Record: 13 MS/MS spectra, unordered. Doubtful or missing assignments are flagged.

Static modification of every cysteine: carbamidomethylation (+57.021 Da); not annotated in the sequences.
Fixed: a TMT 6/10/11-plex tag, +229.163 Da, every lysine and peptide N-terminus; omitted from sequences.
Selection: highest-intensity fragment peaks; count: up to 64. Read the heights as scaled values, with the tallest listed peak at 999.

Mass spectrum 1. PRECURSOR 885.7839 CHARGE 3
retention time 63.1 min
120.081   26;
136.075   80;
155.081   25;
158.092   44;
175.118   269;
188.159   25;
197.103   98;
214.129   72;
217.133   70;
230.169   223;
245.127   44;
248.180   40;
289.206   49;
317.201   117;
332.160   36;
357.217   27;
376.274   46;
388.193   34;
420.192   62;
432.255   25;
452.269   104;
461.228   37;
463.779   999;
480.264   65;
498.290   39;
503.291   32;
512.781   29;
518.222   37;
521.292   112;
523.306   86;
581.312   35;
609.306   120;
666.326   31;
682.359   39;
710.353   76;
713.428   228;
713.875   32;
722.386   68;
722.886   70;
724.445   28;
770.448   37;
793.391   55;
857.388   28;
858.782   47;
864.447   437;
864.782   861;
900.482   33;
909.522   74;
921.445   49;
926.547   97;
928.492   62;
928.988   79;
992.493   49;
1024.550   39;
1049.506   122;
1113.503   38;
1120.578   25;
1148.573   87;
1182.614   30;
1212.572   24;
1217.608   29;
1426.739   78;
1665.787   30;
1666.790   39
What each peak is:
  175.118 y1+
  432.255 y4+
  503.291 y5+
  713.428 y7+
  357.217 y7++
  926.547 y9+
  463.779 y9++
  521.292 y10++
  722.386 y14++
  317.201 b1+
  480.264 b2+
  609.306 b3+
  710.353 b4+
  857.388 b5+
  1113.503 b9+
  1212.572 b10+
  158.092 y1-NH3+
  909.522 y9-NH3+
  1024.550 y10-NH3+
  512.781 y10-NH3++
  1182.614 y12-NH3+
  1426.739 y14-NH3+
  713.875 y14-NH3++
  793.391 b5-CH4SO+
  921.445 b7-CH4SO+
  1049.506 b9-CH4SO+
  1148.573 b10-CH4SO+
  1665.787 b15-CH4SO+
  289.206 a1+
  452.269 a2+
  581.312 a3+
  682.359 a4+
  864.447 precursor-CH4SO+++
  214.129 int(GR)
  217.133 int(PF-CO)
  245.127 int(PF)
  332.160 int(PFS)
  518.222 int(PFSAN(deam))
  120.081 imm F
  136.075 imm Y
  230.169 whole tag
  722.886 y14++ iso1
  864.782 precursor-CH4SO+++ iso1
  1666.790 b15-CH4SO+ iso1
Candidate sequences:
* SYETM(ox)AGAGVPFSAN(deam)GRPLASGIR - 0.99
Precursor mass error: -1.0 ppm | Species: Mus musculus | Stretches of unproven order: A6-G9, P11-A14, G16-R17, P18-L19, S21-I23

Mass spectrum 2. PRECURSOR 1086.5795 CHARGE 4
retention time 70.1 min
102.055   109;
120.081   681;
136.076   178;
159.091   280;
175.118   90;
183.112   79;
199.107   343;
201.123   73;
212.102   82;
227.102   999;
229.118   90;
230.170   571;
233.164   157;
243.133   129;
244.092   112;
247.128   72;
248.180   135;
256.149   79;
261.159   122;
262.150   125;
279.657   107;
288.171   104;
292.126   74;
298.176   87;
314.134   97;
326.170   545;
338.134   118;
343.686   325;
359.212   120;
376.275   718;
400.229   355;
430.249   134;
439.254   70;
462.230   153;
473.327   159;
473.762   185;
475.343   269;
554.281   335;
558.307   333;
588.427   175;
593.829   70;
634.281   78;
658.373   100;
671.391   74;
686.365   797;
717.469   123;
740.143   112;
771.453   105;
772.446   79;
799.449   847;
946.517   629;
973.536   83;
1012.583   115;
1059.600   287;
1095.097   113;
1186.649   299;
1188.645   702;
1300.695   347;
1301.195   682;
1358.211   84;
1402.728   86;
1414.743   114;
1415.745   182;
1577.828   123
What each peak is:
  376.275 y1+
  475.343 y2+
  588.427 y3+
  717.469 y4+
  1186.649 y8+
  593.829 y8++
  1402.728 y10+
  973.536 y12++
  1300.695 y18++
  1358.211 y19++
  359.212 b1+
  430.249 b2+
  558.307 b3+
  686.365 b4+
  799.449 b5+
  946.517 b6+
  1059.600 b7+
  1188.645 b8+
  1414.743 b10+
  658.373 a4+
  771.453 a5+
  199.107 int(EP-CO)
  201.123 int(EV-CO)
  212.102 int(PN)
  227.102 int(EP)
  229.118 int(EV)
  233.164 int(LF-CO)
  243.133 int(LE)
  244.092 int(NE)
  261.159 int(LF)
  314.134 int(PES)
  326.170 int(PEV)
  439.254 int(PEVL)
  554.281 int(PEVLD)
  102.055 imm E
  120.081 imm F
  159.091 imm W
  230.170 whole tag
  1301.195 y18++ iso1
  1415.745 b10+ iso1
Candidate sequences:
* EAQQLFLEPEVLDPESVELKWSEPNEEELVK picked at isotope +2 - 0.99
Species: Mus musculus | Stretches of unproven order: P9-E10, V11-L12, P14-L19, K20-W21, S22-E23, P24-E27

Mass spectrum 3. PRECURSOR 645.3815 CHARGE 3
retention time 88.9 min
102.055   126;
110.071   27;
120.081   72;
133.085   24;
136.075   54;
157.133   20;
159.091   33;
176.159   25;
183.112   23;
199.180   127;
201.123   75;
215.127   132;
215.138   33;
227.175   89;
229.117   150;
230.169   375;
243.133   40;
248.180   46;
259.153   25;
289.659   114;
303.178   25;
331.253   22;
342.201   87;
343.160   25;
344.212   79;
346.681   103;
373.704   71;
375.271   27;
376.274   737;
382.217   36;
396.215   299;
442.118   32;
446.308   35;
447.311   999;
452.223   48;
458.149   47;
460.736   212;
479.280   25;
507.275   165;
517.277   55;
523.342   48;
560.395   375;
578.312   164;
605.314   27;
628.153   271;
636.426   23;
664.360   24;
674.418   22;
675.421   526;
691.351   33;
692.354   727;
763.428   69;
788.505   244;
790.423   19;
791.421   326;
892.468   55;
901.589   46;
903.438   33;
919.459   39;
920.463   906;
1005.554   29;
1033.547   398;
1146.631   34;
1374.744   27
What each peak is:
  376.274 y1+
  447.311 y2+
  560.395 y3+
  675.421 y4+
  788.505 y5+
  901.589 y6+
  344.212 b1+
  507.275 b2+
  578.312 b3+
  692.354 b4+
  791.421 b5+
  920.463 b6+
  1033.547 b7+
  1146.631 b8+
  1374.744 b10+
  903.438 b6-NH3+
  479.280 a2+
  664.360 a4+
  763.428 a5+
  892.468 a6+
  1005.554 a7+
  199.180 int(LI-CO)
  201.123 int(VE-CO)
  215.138 int(EL-CO)
  227.175 int(LI)
  229.117 int(VE)
  243.133 int(EL)
  342.201 int(VEL)
  343.160 int(NVE)
  102.055 imm E
  136.075 imm Y
  230.169 whole tag
Candidate sequences:
* NYANVELIIDIAK - 0.50
* NYANVELILDIAK - 0.50

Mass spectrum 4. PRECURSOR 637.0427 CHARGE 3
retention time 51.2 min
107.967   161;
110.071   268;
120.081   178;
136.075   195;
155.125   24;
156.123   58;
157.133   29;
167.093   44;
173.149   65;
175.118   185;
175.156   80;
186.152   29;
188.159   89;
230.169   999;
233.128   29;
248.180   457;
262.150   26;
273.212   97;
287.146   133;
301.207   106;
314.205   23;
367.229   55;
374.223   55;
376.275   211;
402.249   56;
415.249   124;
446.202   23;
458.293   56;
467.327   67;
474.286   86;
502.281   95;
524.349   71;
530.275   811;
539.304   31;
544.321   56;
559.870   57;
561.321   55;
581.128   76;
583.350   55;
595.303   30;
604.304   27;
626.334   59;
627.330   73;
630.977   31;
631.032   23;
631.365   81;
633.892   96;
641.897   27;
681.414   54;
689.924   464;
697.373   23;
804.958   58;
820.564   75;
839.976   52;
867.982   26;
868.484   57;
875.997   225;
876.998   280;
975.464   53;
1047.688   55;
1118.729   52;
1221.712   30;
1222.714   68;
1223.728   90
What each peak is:
  376.275 y1+
  820.564 y3+
  467.327 y4++
  1047.688 y5+
  524.349 y5++
  1118.729 y6+
  559.870 y6++
  689.924 y8++
  301.207 b1+
  415.249 b2+
  530.275 b3+
  627.330 b4+
  975.464 b7+
  681.414 y8-NH3++
  273.212 a1+
  502.281 a3+
  631.032 precursor-NH3+++
  446.202 int(PYAN)
  136.075 imm Y
  230.169 whole tag
  631.365 precursor-NH3+++ iso1
Candidate sequences:
* ANDPYANLSKK picked at isotope +1 - 0.99
Species: Mus musculus | Stretches of unproven order: S9-K10

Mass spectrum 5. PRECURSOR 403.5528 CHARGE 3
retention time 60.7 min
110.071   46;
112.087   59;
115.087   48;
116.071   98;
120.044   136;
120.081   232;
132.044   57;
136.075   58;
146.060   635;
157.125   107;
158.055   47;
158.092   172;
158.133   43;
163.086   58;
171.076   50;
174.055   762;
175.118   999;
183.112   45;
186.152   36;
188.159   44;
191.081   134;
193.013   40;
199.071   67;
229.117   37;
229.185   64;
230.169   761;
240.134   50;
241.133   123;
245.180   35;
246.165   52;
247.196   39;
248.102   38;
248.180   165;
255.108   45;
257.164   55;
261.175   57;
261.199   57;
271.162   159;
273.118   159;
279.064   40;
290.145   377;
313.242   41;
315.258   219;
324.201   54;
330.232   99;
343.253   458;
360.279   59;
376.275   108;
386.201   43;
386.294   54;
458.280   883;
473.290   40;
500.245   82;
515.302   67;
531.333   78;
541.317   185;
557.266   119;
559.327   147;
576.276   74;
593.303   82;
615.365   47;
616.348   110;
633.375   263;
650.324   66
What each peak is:
  175.118 y1+
  290.145 y2+
  593.303 y4+
  650.324 y5+
  343.253 b1+
  458.280 b2+
  559.327 b3+
  616.348 b4+
  158.092 y1-NH3+
  273.118 y2-NH3+
  386.201 y3-NH3+
  576.276 y4-NH3+
  541.317 b3-H2O+
  315.258 a1+
  531.333 a3+
  229.117 int(LD)
  248.102 int(GW(kyn))
  112.087 imm R-NH3
  230.169 whole tag
Candidate sequences:
* IDTGW(kyn)LDR - 0.90
Precursor mass error: -2.8 ppm | Species: Mus musculus | Stretches of unproven order: W5-L6

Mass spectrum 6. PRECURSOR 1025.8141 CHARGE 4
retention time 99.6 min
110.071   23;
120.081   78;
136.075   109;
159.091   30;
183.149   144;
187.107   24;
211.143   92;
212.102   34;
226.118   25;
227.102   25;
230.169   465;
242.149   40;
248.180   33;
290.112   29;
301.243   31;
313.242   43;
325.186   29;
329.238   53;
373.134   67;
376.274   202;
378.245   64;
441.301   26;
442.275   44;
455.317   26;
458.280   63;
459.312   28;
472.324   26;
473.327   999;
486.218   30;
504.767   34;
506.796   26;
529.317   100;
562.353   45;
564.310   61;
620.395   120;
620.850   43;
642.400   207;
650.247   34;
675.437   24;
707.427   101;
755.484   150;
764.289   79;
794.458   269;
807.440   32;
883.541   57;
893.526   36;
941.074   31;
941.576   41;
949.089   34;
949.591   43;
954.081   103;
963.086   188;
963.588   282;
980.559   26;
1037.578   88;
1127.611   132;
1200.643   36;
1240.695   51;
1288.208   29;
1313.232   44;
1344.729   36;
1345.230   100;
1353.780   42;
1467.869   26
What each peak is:
  376.274 y1+
  473.327 y2+
  620.395 y3+
  707.427 y4+
  794.458 y5+
  893.526 y6+
  980.559 y7+
  1037.578 y8+
  1200.643 y9+
  329.238 b1+
  458.280 b2+
  529.317 b3+
  642.400 b4+
  755.484 b5+
  883.541 b6+
  1127.611 b8+
  1240.695 b9+
  1353.780 b10+
  963.086 b13++
  1344.729 b19++
  455.317 y2-H2O+
  954.081 b13-H2O++
  301.243 a1+
  183.149 int(PL-CO)
  187.107 int(SV)
  211.143 int(PL)
  212.102 int(NP)
  227.102 int(PE)
  242.149 int(LQ)
  325.186 int(NPL)
  373.134 int(QED)
  441.301 int(TK-H2O)
  459.312 int(TK)
  486.218 int(LQED)
  650.247 int(PEM(ox)FE)
  764.289 int(PEM(ox)FEN)
  120.081 imm F
  136.075 imm Y
  230.169 whole tag
  963.588 b13++ iso1
  1345.230 b19++ iso1
Candidate sequences:
* VEALLQEDLLLTKPEM(ox)FENPLYGSVSSFPK picked at isotope +2 - 0.95
Species: Mus musculus | Stretches of unproven order: E7-D8, L11-K13, P14-N19, P20-L21

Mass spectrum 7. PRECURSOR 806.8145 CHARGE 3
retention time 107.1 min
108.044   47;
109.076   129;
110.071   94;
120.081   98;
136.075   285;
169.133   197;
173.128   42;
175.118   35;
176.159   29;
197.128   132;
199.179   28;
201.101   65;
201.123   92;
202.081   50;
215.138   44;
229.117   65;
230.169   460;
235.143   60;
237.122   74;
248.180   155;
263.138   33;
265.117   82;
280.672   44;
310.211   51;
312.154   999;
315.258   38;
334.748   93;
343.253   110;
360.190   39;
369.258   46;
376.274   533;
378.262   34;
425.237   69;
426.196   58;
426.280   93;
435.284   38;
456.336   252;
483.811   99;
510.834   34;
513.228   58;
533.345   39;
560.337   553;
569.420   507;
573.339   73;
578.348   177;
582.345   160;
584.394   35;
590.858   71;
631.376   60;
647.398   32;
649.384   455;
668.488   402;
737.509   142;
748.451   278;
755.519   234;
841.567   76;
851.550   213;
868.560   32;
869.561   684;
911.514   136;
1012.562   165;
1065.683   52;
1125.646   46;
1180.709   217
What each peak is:
  376.274 y1+
  578.348 y2+
  649.384 y3+
  748.451 y4+
  911.514 y5+
  1012.562 y6+
  1125.646 y7+
  343.253 b1+
  456.336 b2+
  569.420 b3+
  668.488 b4+
  755.519 b5+
  869.561 b6+
  1065.683 b8+
  1180.709 b9+
  560.337 y2-H2O+
  631.376 y3-H2O+
  737.509 b5-H2O+
  851.550 b6-H2O+
  315.258 a1+
  841.567 a6+
  169.133 int(PV-CO)
  197.128 int(PV)
  201.123 int(DI-CO)
  202.081 int(SN)
  215.138 int(LT)
  229.117 int(DI)
  235.143 int(YV-CO)
  237.122 int(TY-CO)
  263.138 int(YV)
  265.117 int(TY)
  312.154 int(PVD)
  425.237 int(PVDI)
  426.196 int(NPVD)
  136.075 imm Y
  230.169 whole tag
Candidate sequences:
* LLIVSNPVDILTYVAW(ox)K - 0.90
Precursor mass error: -5.1 ppm | Species: Mus musculus | Stretches of unproven order: P7-V8

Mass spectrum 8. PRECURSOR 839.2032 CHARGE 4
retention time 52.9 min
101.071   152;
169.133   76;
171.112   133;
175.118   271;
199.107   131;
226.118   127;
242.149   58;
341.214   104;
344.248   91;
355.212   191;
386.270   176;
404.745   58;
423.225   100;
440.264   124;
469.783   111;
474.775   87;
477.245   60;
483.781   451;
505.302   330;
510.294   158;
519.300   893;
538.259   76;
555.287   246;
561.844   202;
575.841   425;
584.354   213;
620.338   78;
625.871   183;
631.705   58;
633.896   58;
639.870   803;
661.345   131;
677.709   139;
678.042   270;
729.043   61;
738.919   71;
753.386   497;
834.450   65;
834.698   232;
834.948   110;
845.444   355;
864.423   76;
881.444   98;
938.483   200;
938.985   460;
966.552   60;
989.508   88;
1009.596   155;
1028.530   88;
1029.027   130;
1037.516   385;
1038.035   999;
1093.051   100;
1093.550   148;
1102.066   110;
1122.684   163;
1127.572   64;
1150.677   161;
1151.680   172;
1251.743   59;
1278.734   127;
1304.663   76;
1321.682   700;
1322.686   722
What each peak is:
  175.118 y1+
  620.338 y6+
  845.444 y8+
  423.225 y8++
  1127.572 y11+
  1321.682 y13+
  661.345 y13++
  938.483 y18++
  989.508 y29+++
  386.270 b1+
  355.212 b4++
  404.745 b5++
  440.264 b6++
  966.552 b7+
  483.781 b7++
  519.300 b8++
  1150.677 b9+
  575.841 b9++
  1278.734 b10+
  639.870 b10++
  738.919 b12++
  677.709 b17+++
  555.287 y11-H2O++
  1304.663 y13-NH3+
  881.444 y17-NH3++
  1028.530 y20-H2O++
  1029.027 y20-NH3++
  1093.051 y21-NH3++
  474.775 b7-H2O++
  510.294 b8-H2O++
  1122.684 a9+
  834.450 precursor-NH3++++
  171.112 int(VA)
  199.107 int(PT)
  226.118 int(QP)
  242.149 int(IQ)
  477.245 int(PPGPQ)
  101.071 imm Q
  678.042 b17+++ iso1
  834.698 precursor-NH3++++ iso1
  834.948 precursor-NH3++++ iso2
  938.985 y18++ iso1
  1093.550 y21-NH3++ iso1
  1151.680 b9+ iso1
  1322.686 y13+ iso1
Candidate sequences:
* RPPEVASAIQPTPVSRDPPGPQPQASSSIR picked at isotope +2 - 0.90
Species: Mus musculus | Stretches of unproven order: P2-E4, P11-T12, P13-D17, G20-Q22, P23-Q24, A25-I29

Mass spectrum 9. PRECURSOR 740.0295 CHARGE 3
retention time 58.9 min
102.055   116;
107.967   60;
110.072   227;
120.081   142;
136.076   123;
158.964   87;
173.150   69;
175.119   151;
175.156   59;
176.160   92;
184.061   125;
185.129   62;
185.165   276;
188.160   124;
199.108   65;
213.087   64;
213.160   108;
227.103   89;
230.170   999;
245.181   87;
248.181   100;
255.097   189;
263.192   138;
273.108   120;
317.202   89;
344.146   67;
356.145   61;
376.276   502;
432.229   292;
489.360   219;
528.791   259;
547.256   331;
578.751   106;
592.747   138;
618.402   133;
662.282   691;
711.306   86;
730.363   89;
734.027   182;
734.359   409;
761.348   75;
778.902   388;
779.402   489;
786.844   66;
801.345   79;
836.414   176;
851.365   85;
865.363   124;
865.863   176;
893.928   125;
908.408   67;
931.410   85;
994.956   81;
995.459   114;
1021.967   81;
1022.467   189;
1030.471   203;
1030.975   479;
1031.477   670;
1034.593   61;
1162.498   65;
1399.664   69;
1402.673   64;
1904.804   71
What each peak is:
  376.276 y1+
  489.360 y2+
  245.181 y2++
  618.402 y3+
  1034.593 y7+
  778.902 y13++
  836.414 y14++
  893.928 y15++
  317.202 b1+
  432.229 b2+
  547.256 b3+
  662.282 b4+
  761.348 b5+
  734.027 precursor-H2O+++
  734.359 precursor-NH3+++
  102.055 imm E
  230.170 whole tag
  779.402 y13++ iso1
Candidate sequences:
* SDDDVSGAGELSSEELK with a sodium ion in place of a proton (+21.982 Da) (unlocalised) - 0.90
Species: Mus musculus

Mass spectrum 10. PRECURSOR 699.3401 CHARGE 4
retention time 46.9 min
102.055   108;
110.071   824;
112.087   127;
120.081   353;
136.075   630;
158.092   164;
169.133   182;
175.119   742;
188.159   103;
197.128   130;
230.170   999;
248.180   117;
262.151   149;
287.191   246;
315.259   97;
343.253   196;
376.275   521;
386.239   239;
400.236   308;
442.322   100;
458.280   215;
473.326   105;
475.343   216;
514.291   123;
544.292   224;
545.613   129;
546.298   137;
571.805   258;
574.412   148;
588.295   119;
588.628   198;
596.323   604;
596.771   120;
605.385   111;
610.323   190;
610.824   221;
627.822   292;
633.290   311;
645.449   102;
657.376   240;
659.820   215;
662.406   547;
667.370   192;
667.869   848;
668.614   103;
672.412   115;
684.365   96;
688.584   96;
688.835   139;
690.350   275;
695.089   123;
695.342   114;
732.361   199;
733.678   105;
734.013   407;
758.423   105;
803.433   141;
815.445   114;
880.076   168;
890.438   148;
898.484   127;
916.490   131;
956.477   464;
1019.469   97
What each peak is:
  175.119 y1+
  546.298 y6+
  690.350 y8+
  803.433 y9+
  588.295 y17+++
  733.678 y21+++
  287.191 b1+
  596.323 b4+
  158.092 y1-NH3+
  695.089 precursor-NH3++++
  102.055 imm E
  112.087 imm R-NH3
  120.081 imm F
  230.170 whole tag
  588.628 y17+++ iso1
  695.342 precursor-NH3++++ iso1
Candidate sequences:
* GPPDFSSDEEREPTPVLGSGASVGR plus a sodium ion in place of a proton (+21.982 Da), site not determined - 0.40

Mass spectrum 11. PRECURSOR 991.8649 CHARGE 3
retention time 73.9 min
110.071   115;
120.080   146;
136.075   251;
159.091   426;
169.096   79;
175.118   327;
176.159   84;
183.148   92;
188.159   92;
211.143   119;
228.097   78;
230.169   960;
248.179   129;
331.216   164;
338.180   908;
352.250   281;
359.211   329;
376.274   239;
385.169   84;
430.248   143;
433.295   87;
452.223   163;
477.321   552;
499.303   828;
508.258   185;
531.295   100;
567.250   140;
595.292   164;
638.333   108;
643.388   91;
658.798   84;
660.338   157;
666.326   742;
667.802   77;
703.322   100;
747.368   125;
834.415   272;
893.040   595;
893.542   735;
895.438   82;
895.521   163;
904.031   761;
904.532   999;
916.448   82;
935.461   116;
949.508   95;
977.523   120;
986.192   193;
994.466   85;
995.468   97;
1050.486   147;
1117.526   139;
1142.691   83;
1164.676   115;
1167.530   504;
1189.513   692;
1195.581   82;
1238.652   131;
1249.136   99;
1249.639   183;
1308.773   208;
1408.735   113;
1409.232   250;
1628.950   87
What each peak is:
  376.274 y1+
  477.321 y2+
  1142.691 y9+
  893.040 y14++
  359.211 b1+
  430.248 b2+
  531.295 b3+
  660.338 b4+
  747.368 b5+
  1189.513 b9+
  916.448 b14++
  1249.136 b21++
  331.216 a1+
  986.192 precursor-NH3+++
  643.388 int(PILYR)
  120.080 imm F
  136.075 imm Y
  230.169 whole tag
  893.542 y14++ iso1
  1249.639 b21++ iso1
Candidate sequences:
* EATESFASDPILYRPVAVALDTK plus a sodium ion in place of a proton (+21.982 Da), site not determined - 0.40

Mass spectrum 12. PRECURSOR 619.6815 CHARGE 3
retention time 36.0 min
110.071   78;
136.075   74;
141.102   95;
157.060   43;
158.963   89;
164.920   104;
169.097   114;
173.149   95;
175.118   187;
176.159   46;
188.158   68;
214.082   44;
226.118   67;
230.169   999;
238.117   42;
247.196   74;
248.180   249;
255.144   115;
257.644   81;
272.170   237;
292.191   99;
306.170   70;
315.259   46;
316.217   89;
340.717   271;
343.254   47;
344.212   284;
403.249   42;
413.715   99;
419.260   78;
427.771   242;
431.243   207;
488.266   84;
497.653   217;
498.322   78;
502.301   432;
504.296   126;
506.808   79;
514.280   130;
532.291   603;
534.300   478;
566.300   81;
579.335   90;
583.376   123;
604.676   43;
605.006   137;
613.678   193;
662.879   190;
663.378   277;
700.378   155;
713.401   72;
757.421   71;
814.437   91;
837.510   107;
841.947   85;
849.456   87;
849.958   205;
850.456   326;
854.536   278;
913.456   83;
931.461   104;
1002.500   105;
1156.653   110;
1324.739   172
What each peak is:
  175.118 y1+
  272.170 y2+
  854.536 y5+
  427.771 y5++
  506.808 y7++
  1156.653 y9+
  1324.739 y11+
  662.879 y11++
  713.401 y12++
  344.212 b1+
  431.243 b2+
  532.291 b3+
  700.378 b5+
  931.461 b8+
  1002.500 b9+
  255.144 y2-NH3+
  837.510 y5-NH3+
  419.260 y5-NH3++
  514.280 b3-H2O+
  913.456 b8-H2O+
  316.217 a1+
  403.249 a2+
  504.296 a3+
  613.678 precursor-NH3+++
  141.102 int(PA-CO)
  169.097 int(PA)
  226.118 int(PQ)
  583.376 int(PQK)
  230.169 whole tag
  663.378 y11++ iso1
Candidate sequences:
* NSTPASGSAPQKPR picked at isotope +1 - 0.99
Species: Mus musculus | Stretches of unproven order: P4-A5, S6-G7, P10-K12

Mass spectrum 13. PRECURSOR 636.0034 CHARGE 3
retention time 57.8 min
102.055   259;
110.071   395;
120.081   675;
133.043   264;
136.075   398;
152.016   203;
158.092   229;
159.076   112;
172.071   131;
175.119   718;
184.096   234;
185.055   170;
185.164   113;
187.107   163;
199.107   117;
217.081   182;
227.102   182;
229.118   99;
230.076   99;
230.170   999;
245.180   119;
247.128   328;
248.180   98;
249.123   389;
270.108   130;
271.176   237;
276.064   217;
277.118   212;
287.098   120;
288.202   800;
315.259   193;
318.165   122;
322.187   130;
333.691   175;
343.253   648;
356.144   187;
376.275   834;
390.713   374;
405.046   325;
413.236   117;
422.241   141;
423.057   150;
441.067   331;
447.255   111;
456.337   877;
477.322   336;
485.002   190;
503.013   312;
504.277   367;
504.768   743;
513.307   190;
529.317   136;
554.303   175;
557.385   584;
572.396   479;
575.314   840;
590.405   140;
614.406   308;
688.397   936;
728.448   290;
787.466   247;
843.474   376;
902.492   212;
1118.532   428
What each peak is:
  175.119 y1+
  288.202 y2+
  504.277 y4+
  575.314 y5+
  688.397 y6+
  787.466 y7+
  902.492 y8+
  343.253 b1+
  456.337 b2+
  557.385 b3+
  614.406 b4+
  728.448 b5+
  843.474 b6+
  1118.532 b8+
  158.092 y1-NH3+
  271.176 y2-NH3+
  315.259 a1+
  159.076 int(TG)
  172.071 int(GN)
  217.081 int(SE)
  230.076 int(ND)
  276.064 int(DC)
  287.098 int(GND)
  102.055 imm E
  133.043 imm C(cam)
  230.170 whole tag
Candidate sequences:
* LLTGNDCDVLASELR picked at isotope +1 - 0.99
Species: Mus musculus | Stretches of unproven order: S12-E13

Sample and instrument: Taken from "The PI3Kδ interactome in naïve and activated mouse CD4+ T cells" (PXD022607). The sample is from Mus musculus. Streptavidin pull-down of p110δ-AviTag or control from lysates; in-gel trypsin digestion; TMT10plex labelling; high-pH reversed-phase fractionation; nLC-MS/MS on Q Exactive Plus with HCD. The sample: material: CD4+ T cell blasts; extract: streptavidin affinity purification; mixed: p110δ-AviTag vs control pull-down, unstimulated vs TCR-stimulated. The sample was digested using trypsin. Fragmentation: HCD; instrument: Q Exactive Plus.